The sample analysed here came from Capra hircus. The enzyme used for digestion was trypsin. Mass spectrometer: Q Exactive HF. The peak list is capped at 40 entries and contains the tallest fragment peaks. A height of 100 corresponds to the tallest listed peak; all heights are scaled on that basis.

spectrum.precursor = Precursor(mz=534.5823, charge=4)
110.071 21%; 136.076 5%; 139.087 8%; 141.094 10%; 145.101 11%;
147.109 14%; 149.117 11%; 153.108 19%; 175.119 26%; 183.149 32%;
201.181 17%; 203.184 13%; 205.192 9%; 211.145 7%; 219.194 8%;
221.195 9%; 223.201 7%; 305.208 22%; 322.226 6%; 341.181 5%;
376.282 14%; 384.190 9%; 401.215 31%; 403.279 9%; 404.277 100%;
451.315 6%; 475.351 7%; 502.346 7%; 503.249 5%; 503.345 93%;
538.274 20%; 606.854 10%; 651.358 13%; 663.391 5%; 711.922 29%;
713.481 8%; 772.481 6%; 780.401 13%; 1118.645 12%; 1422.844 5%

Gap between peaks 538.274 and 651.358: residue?
gap=113.084; residue=leucine or isoleucine (L/I); residue mass=113.084

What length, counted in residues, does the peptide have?
13 residues in total.

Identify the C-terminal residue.
R, arginine.

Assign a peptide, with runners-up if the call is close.
[iTRAQ8plex]-VVPLPLK[iTRAQ8plex]EIHPER
Reliability: near certain

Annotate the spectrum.
110.071 → immonium H
175.119 → y1
183.149 → internal PL-CO
211.145 → internal PL
376.282 → a1
384.190 → y3-NH3
401.215 → y3
404.277 → b1
475.351 → a2
503.345 → b2
538.274 → y4
606.854 → y7^2+
651.358 → y5
663.391 → y8^2+
711.922 → y9^2+
713.481 → b4
780.401 → y6
1422.844 → y9